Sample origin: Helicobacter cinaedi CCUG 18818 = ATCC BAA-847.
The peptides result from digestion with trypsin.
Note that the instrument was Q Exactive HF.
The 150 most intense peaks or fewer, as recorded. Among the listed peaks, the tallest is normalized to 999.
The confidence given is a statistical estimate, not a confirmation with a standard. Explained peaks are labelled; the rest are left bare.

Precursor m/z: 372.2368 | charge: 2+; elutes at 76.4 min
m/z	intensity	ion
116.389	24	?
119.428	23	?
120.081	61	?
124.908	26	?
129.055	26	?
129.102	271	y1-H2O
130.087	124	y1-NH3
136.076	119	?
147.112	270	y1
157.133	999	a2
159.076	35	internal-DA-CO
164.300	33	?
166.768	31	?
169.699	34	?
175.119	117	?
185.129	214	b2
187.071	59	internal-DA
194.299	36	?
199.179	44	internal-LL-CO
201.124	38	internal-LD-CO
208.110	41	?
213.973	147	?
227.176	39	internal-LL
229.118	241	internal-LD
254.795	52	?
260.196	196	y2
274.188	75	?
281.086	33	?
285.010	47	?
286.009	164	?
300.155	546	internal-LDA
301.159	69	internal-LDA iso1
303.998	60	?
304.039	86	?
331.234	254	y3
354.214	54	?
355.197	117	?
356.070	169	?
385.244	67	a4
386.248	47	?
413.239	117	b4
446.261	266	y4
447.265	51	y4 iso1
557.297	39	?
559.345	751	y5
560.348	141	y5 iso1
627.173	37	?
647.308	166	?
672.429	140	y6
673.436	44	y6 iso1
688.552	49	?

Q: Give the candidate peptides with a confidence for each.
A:
1. ALLDALK 99%

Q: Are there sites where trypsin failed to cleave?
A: Missed cleavages: none.

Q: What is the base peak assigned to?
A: The ion observed at m/z 157.133 is a2. It represents the first 2 residues (AL), charge 1+, minus CO.